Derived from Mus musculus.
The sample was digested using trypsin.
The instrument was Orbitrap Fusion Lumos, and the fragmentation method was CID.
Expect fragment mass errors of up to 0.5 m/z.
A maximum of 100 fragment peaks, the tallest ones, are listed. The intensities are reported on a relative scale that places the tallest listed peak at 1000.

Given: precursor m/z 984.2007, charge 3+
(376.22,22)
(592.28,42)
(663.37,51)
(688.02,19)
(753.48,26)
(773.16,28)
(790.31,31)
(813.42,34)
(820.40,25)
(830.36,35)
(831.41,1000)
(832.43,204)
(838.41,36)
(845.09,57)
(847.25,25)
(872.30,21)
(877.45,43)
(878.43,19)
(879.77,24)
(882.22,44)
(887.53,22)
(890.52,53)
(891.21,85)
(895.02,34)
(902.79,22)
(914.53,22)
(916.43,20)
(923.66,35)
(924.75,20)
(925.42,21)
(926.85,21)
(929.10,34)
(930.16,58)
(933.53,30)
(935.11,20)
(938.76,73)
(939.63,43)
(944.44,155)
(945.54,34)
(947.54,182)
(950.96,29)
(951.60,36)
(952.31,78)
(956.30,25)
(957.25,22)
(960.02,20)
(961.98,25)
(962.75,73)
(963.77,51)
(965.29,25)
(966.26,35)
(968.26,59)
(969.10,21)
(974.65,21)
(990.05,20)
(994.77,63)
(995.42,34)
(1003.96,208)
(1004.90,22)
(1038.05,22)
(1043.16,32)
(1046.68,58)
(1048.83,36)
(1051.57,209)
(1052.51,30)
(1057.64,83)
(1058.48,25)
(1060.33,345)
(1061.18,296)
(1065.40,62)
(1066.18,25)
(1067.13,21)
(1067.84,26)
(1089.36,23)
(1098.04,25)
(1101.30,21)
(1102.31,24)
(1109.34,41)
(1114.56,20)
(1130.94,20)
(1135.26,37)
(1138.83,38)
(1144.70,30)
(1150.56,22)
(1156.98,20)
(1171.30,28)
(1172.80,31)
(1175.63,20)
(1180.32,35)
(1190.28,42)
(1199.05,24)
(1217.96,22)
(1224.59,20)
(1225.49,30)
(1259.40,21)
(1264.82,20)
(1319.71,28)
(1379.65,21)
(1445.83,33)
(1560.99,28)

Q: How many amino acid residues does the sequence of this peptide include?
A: 23 residues.

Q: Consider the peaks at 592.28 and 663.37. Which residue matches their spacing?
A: Gap 71.09: alanine (A), residue mass 71.04.

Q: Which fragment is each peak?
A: {"376.22": "y1", "592.28": "y3", "663.37": "y4", "753.48": "b12^2", "813.42": "y6-H2O", "820.40": "b5", "831.41": "y6", "832.43": "y6 isotope", "877.45": "b6", "878.43": "b6 isotope", "891.21": "b14^2", "944.44": "y7", "945.54": "y7 isotope", "947.54": "b15^2", "1003.96": "b16^2", "1051.57": "b17-H2O^2", "1057.64": "y8", "1058.48": "y8 isotope", "1060.33": "b17^2", "1144.70": "b19^2", "1319.71": "b10", "1445.83": "y11"}

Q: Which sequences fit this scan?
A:
1) AK(+229.16)VYEGSILEADC(+57.02)DILIPAASEK(+229.16) (high, 99%)

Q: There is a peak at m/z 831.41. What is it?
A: At m/z 831.41: y6, corresponding to the last 6 residues (PAASEK), charge 1+.